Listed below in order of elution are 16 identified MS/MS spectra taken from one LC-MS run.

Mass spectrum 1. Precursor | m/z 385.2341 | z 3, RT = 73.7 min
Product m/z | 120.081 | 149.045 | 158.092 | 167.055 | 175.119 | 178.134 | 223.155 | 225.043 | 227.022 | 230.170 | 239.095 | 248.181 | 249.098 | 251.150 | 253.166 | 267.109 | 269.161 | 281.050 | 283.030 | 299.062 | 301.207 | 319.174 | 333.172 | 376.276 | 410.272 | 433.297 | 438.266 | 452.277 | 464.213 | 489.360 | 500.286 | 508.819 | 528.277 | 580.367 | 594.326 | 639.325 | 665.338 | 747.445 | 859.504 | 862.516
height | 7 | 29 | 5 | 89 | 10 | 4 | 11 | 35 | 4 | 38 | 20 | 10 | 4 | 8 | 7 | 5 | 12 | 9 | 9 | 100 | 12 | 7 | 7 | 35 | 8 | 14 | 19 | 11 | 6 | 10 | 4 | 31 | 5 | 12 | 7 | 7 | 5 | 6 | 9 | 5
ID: HLREELK[TMT6plex]
Certainty: 0.99
Mods: a TMT 6/10/11-plex tag on K7 | Organism: Homo sapiens
Fragment assignments: cleaved tag (230.170), y1+ (376.276), y6++ (508.819), a2+ (223.155), y5++ (452.277), y2+ (489.360), b2+ (251.150), b5++ (333.172), y4+ (747.445), b5+ (665.338)

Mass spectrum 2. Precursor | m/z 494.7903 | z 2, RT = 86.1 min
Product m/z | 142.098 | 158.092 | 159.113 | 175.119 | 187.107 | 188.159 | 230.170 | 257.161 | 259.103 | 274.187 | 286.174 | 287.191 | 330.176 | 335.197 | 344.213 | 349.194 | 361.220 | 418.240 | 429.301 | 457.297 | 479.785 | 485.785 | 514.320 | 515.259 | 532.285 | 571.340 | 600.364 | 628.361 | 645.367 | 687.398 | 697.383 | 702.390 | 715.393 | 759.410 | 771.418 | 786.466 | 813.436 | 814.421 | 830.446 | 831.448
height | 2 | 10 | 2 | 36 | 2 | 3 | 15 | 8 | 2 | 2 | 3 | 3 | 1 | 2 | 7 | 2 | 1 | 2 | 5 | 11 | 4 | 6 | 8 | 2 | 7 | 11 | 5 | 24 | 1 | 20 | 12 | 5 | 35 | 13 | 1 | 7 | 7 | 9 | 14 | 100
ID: [TMT6plex]-GGLGGGSVR
Certainty: 0.99
Mods: a TMT 6/10/11-plex tag on the N-terminus | Organism: Homo sapiens
Fragment assignments: y1+ (175.119), b7+ (715.393), b6+ (628.361), a7+ (687.398), cleaved tag (230.170), b7-H2O+ (697.383), b5+ (571.340), b3+ (457.297), y1-NH3+ (158.092), b4+ (514.320), y2-NH3+ (257.161), y6+ (532.285), b2+ (344.213), precursor-H2O++ (485.785), a6+ (600.364), y8+ (702.390), a3+ (429.301), b1+ (287.191), int. SV (187.107), int. SV-CO (159.113), y6-NH3+ (515.259), int. GGGS (259.103), y2+ (274.187), y4+ (418.240), y7+ (645.367), y3+ (361.220)

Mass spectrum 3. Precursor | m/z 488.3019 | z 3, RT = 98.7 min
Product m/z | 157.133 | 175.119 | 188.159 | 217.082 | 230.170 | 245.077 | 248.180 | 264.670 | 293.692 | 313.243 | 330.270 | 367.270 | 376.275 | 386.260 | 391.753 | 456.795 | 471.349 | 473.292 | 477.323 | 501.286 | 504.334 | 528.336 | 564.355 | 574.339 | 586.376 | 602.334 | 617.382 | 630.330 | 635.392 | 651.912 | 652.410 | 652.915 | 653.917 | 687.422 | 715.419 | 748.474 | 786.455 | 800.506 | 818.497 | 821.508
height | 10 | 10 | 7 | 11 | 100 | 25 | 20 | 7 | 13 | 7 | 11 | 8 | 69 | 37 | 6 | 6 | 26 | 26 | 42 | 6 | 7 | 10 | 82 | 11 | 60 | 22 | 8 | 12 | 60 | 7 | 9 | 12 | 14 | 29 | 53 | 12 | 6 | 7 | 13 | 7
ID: LK[TMT6plex]DELASTK[TMT6plex]
Certainty: 0.99
Mods: a TMT 6/10/11-plex tag on K2 and a TMT 6/10/11-plex tag on K9 | Organism: Homo sapiens
Fragment assignments: cleaved tag (230.170), y3+ (564.355), y1+ (376.275), y4+ (635.392), b3+ (586.376), b4+ (715.419), y2+ (477.323), a4+ (687.422), b2+ (471.349), int. K[TMT6plex]D (473.292), int. DE (245.077), int. K[TMT6plex]DE (602.334), b3++ (293.692), y5+ (748.474), int. DE-CO (217.082), y4-H2O+ (617.382)

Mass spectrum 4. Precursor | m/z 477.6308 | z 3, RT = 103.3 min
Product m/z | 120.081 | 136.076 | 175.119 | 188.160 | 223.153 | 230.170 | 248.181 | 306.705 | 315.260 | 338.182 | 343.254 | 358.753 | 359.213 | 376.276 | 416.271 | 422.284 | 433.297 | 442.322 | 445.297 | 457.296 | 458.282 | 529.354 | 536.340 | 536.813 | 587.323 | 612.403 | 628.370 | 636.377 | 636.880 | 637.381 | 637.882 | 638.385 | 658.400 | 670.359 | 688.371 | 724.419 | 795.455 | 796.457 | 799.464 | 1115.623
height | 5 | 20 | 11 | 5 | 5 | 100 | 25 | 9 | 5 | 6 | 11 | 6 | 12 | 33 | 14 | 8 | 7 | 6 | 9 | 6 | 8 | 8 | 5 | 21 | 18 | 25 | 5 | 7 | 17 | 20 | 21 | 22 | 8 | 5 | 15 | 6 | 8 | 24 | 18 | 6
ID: [TMT6plex]-EVETLPRK[TMT6plex] isolated at M+1
Certainty: 0.99
Mods: a TMT 6/10/11-plex tag on the N-terminus and a TMT 6/10/11-plex tag on K8 | Organism: Homo sapiens
Fragment assignments: cleaved tag (230.170), y1+ (376.276), y3-NH3+ (612.403), b3+ (587.323), b4+ (688.371), b1+ (359.213), y3-NH3++ (306.705), y5++ (422.284), b2+ (458.282), b4-H2O+ (670.359), y7++ (536.340)

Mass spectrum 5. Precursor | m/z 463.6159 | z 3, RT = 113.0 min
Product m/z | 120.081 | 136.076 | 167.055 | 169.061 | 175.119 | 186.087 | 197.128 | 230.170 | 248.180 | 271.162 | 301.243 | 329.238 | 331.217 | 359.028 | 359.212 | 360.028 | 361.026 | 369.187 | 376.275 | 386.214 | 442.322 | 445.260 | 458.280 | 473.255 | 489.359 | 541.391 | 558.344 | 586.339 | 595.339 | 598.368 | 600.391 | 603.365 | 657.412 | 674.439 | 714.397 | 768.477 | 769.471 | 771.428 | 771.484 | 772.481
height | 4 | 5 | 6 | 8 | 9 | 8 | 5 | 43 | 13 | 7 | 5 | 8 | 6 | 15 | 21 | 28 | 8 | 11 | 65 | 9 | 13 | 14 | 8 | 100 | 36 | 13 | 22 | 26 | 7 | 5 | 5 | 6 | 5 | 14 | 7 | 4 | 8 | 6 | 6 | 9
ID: [TMT6plex]-ENIQGQLK[TMT6plex] isolated at M+1
Certainty: 0.99
Mods: a TMT 6/10/11-plex tag on the N-terminus and a TMT 6/10/11-plex tag on K8 | Organism: Homo sapiens
Fragment assignments: b2+ (473.255), y1+ (376.275), cleaved tag (230.170), y2+ (489.359), b3+ (586.339), a3+ (558.344), b1+ (359.212), a2+ (445.260), y4+ (674.439), int. QG (186.087), b4+ (714.397), a1+ (331.217), y4-NH3+ (657.412), y3-NH3+ (600.391)

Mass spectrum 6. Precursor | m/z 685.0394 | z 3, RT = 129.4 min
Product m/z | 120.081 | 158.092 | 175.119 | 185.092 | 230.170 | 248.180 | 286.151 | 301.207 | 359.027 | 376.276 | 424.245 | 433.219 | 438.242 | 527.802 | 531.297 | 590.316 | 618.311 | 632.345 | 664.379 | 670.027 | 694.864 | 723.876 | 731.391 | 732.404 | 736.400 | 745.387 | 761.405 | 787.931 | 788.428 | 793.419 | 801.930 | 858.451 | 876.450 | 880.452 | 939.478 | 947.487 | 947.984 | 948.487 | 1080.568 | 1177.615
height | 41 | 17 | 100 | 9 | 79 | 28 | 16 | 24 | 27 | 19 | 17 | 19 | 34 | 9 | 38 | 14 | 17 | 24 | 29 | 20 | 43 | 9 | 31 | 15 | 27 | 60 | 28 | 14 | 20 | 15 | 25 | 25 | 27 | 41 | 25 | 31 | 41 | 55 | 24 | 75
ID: [TMT6plex]-ATETSRPSLSETLFQR isolated at M+1
Certainty: 0.99
Mods: a TMT 6/10/11-plex tag on the N-terminus | Organism: Homo sapiens
Fragment assignments: y1+ (175.119), cleaved tag (230.170), y10+ (1177.615), b12++ (745.387), b11++ (694.864), Imm-F (120.081), y7+ (880.452), b3+ (531.297), b6++ (438.242), y5+ (664.379), y13++ (761.405), y15++ (876.450), b6-NH3+ (858.451), b13++ (801.930), b4+ (632.345), y9+ (1080.568), b1+ (301.207), y3-NH3+ (433.219), y1-NH3+ (158.092), y2-NH3+ (286.151), y6+ (793.419), int. PS (185.092)

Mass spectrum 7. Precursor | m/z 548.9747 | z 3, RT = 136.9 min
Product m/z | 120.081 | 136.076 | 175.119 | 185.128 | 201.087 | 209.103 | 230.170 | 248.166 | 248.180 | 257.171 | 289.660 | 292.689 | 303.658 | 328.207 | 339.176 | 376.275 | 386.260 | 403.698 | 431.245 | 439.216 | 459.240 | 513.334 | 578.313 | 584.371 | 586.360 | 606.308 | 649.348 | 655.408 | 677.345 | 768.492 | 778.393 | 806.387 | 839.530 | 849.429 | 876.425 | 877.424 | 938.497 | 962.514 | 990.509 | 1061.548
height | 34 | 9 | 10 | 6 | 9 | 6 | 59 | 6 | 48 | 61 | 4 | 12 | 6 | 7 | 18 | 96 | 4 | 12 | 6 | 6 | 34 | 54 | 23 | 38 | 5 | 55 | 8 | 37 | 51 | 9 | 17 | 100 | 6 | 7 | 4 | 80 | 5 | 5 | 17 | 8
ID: [TMT6plex]-S[Formyl]NFAEALAAHK[TMT6plex]
Certainty: 0.85
Also possible: none of these, 0.15
Mods: a TMT 6/10/11-plex tag on the N-terminus, formylation on S1 and a TMT 6/10/11-plex tag on K11 | Organism: Homo sapiens
Fragment assignments: b5+ (806.387), y1+ (376.275), b6+ (877.424), y2++ (257.171), cleaved tag (230.170), b3+ (606.308), y2+ (513.334), b4+ (677.345), y3+ (584.371), y4+ (655.408), Imm-F (120.081), b2+ (459.240), a3+ (578.313), b7+ (990.509), a5+ (778.393), y3++ (292.689), int. AE (201.087), y5+ (768.492), b8+ (1061.548), a4+ (649.348), a6+ (849.429), y4++ (328.207), a2+ (431.245), y6+ (839.530), int. AL (185.128), int. AH (209.103), a7+ (962.514)

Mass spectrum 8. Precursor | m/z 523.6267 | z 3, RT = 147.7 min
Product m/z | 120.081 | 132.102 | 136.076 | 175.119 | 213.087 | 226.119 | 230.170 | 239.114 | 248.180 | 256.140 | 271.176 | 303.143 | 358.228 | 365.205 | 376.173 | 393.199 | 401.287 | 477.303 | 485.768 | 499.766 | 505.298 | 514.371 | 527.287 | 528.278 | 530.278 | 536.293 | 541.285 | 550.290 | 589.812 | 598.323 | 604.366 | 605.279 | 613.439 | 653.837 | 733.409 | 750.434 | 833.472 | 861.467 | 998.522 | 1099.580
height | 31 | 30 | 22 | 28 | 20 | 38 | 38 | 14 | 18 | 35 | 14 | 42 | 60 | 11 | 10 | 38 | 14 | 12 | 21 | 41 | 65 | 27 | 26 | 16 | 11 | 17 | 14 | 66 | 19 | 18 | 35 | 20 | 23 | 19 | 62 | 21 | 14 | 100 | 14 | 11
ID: [TMT6plex]-QFVEQHTPQLL
Certainty: 0.99
Mods: a TMT 6/10/11-plex tag on the N-terminus | Organism: Homo sapiens
Fragment assignments: b5+ (861.467), b7++ (550.290), b2+ (505.298), b4+ (733.409), b1+ (358.228), b6++ (499.766), int. PQ (226.119), cleaved tag (230.170), b3+ (604.366), Imm-F (120.081), y1+ (132.102), b9-H2O++ (653.837), b8-H2O++ (589.812), a5+ (833.472), b6+ (998.522), int. HT (239.114), b7-H2O++ (541.285), a2+ (477.303), b7+ (1099.580)

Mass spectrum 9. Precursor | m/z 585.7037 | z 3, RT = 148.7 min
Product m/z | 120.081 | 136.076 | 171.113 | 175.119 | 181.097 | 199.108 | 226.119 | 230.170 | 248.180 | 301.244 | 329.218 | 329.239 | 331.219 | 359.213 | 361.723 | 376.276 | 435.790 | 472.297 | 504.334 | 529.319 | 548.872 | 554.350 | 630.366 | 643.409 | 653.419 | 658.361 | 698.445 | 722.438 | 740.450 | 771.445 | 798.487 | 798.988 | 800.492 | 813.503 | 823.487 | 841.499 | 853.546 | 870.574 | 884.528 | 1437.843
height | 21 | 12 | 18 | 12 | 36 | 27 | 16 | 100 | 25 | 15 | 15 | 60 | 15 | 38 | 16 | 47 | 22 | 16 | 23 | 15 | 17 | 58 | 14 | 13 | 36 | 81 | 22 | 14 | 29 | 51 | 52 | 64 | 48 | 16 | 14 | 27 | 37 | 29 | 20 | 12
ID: [TMT6plex]-ELGELIPLRQK[TMT6plex] isolated at M+1
Certainty: 0.99
Mods: a TMT 6/10/11-plex tag on the N-terminus and a TMT 6/10/11-plex tag on K11 | Organism: Homo sapiens
Fragment assignments: cleaved tag (230.170), b4+ (658.361), b5+ (771.445), y1+ (376.276), b1+ (359.213), y5-NH3+ (853.546), y5+ (870.574), y2+ (504.334), y5++ (435.790), y10++ (698.445), b6+ (884.528), y7++ (548.872), b2+ (472.297), a1+ (331.219), b3+ (529.319), a4+ (630.366), y3-NH3+ (643.409)

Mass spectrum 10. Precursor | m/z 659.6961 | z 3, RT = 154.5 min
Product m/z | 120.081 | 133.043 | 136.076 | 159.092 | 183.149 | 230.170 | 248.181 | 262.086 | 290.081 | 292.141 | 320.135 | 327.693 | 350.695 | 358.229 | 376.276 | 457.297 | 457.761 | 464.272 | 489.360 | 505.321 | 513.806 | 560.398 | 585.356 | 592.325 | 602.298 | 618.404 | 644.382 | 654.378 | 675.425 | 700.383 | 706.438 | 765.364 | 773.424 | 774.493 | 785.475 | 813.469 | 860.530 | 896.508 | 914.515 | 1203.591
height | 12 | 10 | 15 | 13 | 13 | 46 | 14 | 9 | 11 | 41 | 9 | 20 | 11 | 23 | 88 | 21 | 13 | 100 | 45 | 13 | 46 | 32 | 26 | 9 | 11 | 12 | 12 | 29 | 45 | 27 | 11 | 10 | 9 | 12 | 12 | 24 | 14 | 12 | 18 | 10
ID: [TMT6plex]-QVQS[Formyl]LTC[Carbamidomethyl]EVDALK[TMT6plex]
Certainty: 0.90
Mods: a TMT 6/10/11-plex tag on the N-terminus, formylation on S4, carbamidomethylation on C7 and a TMT 6/10/11-plex tag on K13 | Organism: Homo sapiens
Fragment assignments: y1+ (376.276), cleaved tag (230.170), y2+ (489.360), y4+ (675.425), y3+ (560.398), b4+ (700.383), b3+ (585.356), b5+ (813.469), b1+ (358.229), b2+ (457.297), b6+ (914.515), b6-H2O+ (896.508), a5+ (785.475), y5+ (774.493), int. C[Carbamidomethyl]E (290.081), b8+ (1203.591), Imm-C(cam) (133.043), int. TC[Carbamidomethyl] (262.086)

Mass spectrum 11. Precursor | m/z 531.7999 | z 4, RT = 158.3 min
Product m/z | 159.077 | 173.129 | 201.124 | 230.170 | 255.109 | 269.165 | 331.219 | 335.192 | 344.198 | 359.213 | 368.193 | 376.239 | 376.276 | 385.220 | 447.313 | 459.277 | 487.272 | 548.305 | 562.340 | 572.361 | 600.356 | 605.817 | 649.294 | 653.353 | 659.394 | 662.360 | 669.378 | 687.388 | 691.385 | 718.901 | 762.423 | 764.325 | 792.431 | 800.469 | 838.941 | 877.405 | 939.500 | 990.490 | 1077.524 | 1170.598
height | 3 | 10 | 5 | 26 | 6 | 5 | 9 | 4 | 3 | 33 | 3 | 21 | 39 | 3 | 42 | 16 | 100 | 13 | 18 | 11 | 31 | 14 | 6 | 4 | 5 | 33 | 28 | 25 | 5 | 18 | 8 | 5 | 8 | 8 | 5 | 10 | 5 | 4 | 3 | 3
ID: [TMT6plex]-EQLSLLDRFTEDAK[TMT6plex] isolated at M+1
Certainty: 0.99
Mods: a TMT 6/10/11-plex tag on the N-terminus and a TMT 6/10/11-plex tag on K14 | Organism: Homo sapiens
Fragment assignments: b2+ (487.272), y2+ (447.313), y1+ (376.276), y9++ (662.360), b1+ (359.213), b3+ (600.356), b4-H2O+ (669.378), cleaved tag (230.170), b4+ (687.388), y3+ (562.340), y10++ (718.901), a2+ (459.277), y8++ (605.817), y7++ (548.305), a3+ (572.361), int. LS-CO (173.129), a1+ (331.219), b5+ (800.469), y11++ (762.423), y5+ (792.431), y4+ (691.385), a4+ (659.394), b12++ (838.941), y6+ (939.500), int. LS (201.124), y9-H2O++ (653.353), int. LDR (385.220)

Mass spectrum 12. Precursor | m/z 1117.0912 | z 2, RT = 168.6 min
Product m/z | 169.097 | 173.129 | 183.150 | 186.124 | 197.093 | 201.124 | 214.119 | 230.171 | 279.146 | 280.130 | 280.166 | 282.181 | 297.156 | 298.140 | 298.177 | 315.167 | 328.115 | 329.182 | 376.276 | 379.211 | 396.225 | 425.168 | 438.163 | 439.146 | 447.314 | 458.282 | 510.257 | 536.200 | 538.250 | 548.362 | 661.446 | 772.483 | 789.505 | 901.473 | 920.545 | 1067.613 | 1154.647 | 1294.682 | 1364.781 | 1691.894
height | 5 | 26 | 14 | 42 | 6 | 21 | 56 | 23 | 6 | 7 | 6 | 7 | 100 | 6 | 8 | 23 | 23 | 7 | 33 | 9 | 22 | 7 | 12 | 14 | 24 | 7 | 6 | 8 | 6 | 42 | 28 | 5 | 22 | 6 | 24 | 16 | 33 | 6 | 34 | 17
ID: NVTVQPDDPISFMQLTAK[TMT6plex]
Certainty: 0.99
Mods: a TMT 6/10/11-plex tag on K18 | Organism: Homo sapiens
Fragment assignments: b3-H2O+ (297.156), b2+ (214.119), y3+ (548.362), a2+ (186.124), y10+ (1364.781), y1+ (376.276), y8+ (1154.647), y4+ (661.446), int. VT-CO (173.129), y6+ (920.545), y2+ (447.314), int. PDD (328.115), cleaved tag (230.171), b3+ (315.167), b4-H2O+ (396.225), y5+ (789.505), int. VT (201.124), y13+ (1691.894), y7+ (1067.613), int. PIS (298.177), int. TVQ (329.182), int. PDDP (425.168), b2-NH3+ (197.093), y14-H2O++ (901.473), int. PIS-H2O (280.166), int. PDDPI (538.250), b3-NH3+ (298.140), y5-NH3+ (772.483)

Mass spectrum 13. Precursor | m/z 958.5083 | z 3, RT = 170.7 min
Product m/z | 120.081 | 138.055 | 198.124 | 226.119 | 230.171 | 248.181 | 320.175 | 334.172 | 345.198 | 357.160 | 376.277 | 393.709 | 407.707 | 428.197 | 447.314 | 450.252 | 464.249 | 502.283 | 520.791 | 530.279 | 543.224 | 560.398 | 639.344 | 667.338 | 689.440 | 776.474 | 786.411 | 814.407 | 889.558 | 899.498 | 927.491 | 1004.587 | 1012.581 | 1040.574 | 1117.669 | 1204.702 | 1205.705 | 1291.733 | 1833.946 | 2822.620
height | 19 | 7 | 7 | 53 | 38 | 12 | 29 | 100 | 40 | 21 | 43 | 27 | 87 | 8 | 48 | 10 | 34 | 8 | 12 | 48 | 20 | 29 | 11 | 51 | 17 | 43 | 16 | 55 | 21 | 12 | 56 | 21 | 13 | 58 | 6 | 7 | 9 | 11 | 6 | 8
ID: [TMT6plex]-N[Deamidated]GQHFIIPQMADSSLDLSELAK[TMT6plex]
Certainty: 0.98
Mods: a TMT 6/10/11-plex tag on the N-terminus, deamidation on N1 and a TMT 6/10/11-plex tag on K22 | Organism: Homo sapiens
Fragment assignments: b4++ (334.172), b5++ (407.707), b7+ (1040.574), b6+ (927.491), b5+ (814.407), int. PQ (226.119), b4+ (667.338), b3+ (530.279), y2+ (447.314), y5+ (776.474), y1+ (376.277), b1+ (345.198), cleaved tag (230.171), b6++ (464.249), y3+ (560.398), y6+ (889.558), int. PQM (357.160), y7+ (1004.587), int. PQMAD (543.224), Imm-F (120.081), y4+ (689.440), a5+ (786.411), a7+ (1012.581), b7++ (520.791), a6+ (899.498), y10+ (1291.733), a4+ (639.344), y9+ iso1 (1205.705), a3+ (502.283), int. PQMA (428.197), y9+ (1204.702), int. PQ-CO (198.124), y15+ (1833.946), y8+ (1117.669)

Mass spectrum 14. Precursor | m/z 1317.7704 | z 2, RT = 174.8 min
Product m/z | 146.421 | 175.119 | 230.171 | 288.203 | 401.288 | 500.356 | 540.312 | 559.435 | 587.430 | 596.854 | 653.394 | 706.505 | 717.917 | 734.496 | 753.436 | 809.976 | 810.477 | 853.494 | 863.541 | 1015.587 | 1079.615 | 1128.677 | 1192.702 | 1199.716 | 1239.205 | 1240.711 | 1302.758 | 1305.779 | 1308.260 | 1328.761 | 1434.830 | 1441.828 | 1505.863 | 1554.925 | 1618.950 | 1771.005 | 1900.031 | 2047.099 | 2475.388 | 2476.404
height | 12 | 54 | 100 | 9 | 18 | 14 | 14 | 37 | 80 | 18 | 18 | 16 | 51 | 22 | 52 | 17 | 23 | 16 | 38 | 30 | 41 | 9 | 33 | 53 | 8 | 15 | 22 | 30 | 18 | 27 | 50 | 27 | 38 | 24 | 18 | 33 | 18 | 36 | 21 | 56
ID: [TMT6plex]-K[TMT6plex]FESEILEAISQNSVVIIR isolated at M+1
Certainty: 0.99
Mods: a TMT 6/10/11-plex tag on the N-terminus and a TMT 6/10/11-plex tag on K1 | Organism: Homo sapiens
Fragment assignments: cleaved tag (230.171), b1+ (587.430), y1+ (175.119), y11+ (1199.716), b9++ (753.436), b8+ (1434.830), b5+ (1079.615), b3+ (863.541), b9+ (1505.863), a1+ (559.435), y18+ (2047.099), y16+ (1771.005), b6+ (1192.702), y9+ (1015.587), b7+ (1305.779), y12+ (1328.761), y13+ (1441.828), y14+ (1554.925), b10++ iso1 (810.477), b2+ (734.496), precursor-H2O++ (1308.260), b10+ (1618.950), y17+ (1900.031), y3+ (401.288), b10++ (809.976), b11++ (853.494), a2+ (706.505), y4+ (500.356), y2+ (288.203), y10+ (1128.677)

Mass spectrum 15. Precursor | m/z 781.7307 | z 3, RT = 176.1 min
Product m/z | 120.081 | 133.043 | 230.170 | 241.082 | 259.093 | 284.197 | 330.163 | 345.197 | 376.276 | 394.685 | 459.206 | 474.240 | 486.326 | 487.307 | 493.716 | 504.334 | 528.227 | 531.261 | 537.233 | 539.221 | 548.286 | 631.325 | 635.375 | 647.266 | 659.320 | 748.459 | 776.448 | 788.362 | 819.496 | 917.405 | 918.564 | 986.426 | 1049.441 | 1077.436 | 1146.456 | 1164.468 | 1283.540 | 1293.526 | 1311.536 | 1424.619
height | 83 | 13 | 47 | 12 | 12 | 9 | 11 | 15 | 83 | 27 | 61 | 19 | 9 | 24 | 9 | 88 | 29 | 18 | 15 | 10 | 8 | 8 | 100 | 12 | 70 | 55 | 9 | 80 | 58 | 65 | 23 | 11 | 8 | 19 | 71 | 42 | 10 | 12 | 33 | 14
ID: [TMT6plex]-DEGQEEC[Carbamidomethyl]SFLVALMQK[TMT6plex] isolated at M+1
Certainty: 0.99
Mods: a TMT 6/10/11-plex tag on the N-terminus, carbamidomethylation on C7 and a TMT 6/10/11-plex tag on K16 | Organism: Homo sapiens
Fragment assignments: y3+ (635.375), y2+ (504.334), y1+ (376.276), Imm-F (120.081), b5+ (788.362), b8-H2O+ (1146.456), b4+ (659.320), b6+ (917.405), y5+ (819.496), y4+ (748.459), cleaved tag (230.170), b8+ (1164.468), b9+ (1311.536), y2-NH3+ (487.307), y6+ (918.564), b7+ (1077.436), b2+ (474.240), b3+ (531.261), b1+ (345.197), b10+ (1424.619), Imm-C(cam) (133.043), int. EE (259.093), int. EE-H2O (241.082), b9-H2O+ (1293.526), a9+ (1283.540), int. LVA (284.197), y2-H2O+ (486.326), a4+ (631.325), a7+ (1049.441)

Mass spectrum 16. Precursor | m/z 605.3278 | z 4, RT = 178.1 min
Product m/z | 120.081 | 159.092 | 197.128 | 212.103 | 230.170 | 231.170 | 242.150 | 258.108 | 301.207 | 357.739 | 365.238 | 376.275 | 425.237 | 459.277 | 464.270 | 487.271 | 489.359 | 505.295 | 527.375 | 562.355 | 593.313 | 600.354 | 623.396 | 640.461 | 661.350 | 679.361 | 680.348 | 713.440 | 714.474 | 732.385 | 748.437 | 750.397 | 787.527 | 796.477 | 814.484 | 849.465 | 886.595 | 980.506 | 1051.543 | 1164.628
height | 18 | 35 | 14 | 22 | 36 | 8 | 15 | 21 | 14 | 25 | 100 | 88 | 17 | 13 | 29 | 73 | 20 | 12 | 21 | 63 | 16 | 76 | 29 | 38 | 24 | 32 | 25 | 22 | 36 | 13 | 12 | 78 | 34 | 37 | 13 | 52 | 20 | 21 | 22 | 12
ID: [TMT6plex]-AGEIITVLDDSDPNWWK[TMT6plex] isolated at M+1
Certainty: 0.98
Mods: a TMT 6/10/11-plex tag on the N-terminus and a TMT 6/10/11-plex tag on K17 | Organism: Homo sapiens
Fragment assignments: y1+ (376.275), b4+ (600.354), b3+ (487.271), y2+ (562.355), b6-H2O+ (796.477), cleaved tag (230.170), Imm-W (159.092), b5+ (713.440), b1+ (301.207), b6+ (814.484), a3+ (459.277), y3+ (748.437)

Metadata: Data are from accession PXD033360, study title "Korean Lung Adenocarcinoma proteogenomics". Sample: Homo sapiens. Conditions of this sample: material: lung tissue; clinical group: never-smoker lung adenocarcinoma without EGFR or ALK alteration; extract: tryptic peptides, high-pH reversed-phase fraction, global proteome; fraction: 15. The protein sample was treated with trypsin for digestion. Instrument: Q Exactive (fragmentation by HCD).